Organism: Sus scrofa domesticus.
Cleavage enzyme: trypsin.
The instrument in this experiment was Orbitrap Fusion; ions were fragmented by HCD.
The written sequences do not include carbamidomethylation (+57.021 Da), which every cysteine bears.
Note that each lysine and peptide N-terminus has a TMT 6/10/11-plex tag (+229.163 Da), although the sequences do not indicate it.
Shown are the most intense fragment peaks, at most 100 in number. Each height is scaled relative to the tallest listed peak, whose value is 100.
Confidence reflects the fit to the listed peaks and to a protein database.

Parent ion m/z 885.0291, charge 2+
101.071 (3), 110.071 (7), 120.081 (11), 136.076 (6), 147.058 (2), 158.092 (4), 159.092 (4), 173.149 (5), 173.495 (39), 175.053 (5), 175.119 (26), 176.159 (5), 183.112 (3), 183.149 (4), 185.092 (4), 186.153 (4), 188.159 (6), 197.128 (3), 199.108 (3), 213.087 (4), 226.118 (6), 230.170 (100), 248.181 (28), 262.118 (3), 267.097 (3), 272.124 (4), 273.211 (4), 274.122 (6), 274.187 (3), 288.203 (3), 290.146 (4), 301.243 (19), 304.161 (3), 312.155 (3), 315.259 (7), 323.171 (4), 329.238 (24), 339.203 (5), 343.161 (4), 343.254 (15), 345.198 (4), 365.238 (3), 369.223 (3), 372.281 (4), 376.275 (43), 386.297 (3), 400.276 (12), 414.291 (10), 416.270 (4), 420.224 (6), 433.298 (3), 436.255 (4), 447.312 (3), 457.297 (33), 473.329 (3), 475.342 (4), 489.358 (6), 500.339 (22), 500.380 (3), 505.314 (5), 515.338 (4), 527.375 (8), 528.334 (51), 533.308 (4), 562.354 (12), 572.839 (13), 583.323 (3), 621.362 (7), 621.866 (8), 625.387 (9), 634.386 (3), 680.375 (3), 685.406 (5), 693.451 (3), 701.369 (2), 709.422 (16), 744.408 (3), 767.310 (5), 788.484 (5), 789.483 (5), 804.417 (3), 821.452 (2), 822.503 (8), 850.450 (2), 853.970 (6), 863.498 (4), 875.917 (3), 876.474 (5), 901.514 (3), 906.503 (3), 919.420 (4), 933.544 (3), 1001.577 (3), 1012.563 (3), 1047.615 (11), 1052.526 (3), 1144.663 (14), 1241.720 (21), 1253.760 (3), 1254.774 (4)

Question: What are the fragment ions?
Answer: 101.071 is immonium Q, 120.081 is immonium F, 159.092 is immonium W, 226.118 is internal GAP, 230.170 is tag ion, 301.243 is a1+, 323.171 is internal PPQ, 329.238 is b1+, 339.203 is internal PQI, 372.281 is a2+, 376.275 is y1+, 400.276 is b2+, 420.224 is internal PPPQ, 436.255 is internal PPQI, 457.297 is b3+, 500.339 is a4+, 528.334 is b4+, 533.308 is internal PPPQI, 562.354 is y2+, 572.839 is y7++, 583.323 is internal PPQIF, 621.362 is y8++, 621.866 is y8++ M+1, 625.387 is b5+, 680.375 is internal PPPQIF, 709.422 is y3+, 822.503 is y4+, 933.544 is y5-NH3+, 1047.615 is y6+, 1144.663 is y7+, 1241.720 is y8+

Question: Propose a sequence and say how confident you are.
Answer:
1) VAGAPPPQIFWK [0.99]

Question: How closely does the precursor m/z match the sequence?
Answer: The computed m/z is 885.0294; the error is therefore -0.3 ppm.